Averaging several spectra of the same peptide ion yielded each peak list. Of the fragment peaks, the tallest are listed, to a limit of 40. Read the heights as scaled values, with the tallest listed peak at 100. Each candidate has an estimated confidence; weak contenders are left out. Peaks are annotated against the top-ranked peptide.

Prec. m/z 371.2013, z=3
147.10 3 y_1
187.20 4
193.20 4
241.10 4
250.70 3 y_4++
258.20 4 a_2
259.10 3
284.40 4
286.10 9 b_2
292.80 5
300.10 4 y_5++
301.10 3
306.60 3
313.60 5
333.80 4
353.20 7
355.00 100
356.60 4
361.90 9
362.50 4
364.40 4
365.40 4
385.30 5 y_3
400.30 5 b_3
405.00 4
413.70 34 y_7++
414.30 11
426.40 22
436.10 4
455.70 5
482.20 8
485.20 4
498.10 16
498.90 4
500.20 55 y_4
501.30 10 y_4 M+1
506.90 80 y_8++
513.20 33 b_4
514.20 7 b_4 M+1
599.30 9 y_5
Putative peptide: VWNLVDTHK
Estimated probability: 0.99
Elemental formula: C51H78N14O14
Intensity explained: 51%
Bond coverage: 7 of 8
Organism: Schizosaccharomyces pombe

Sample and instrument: The material is from Schizosaccharomyces pombe. Fragmentation = CID. Fragment masses are of low resolution, good to about 0.5 m/z.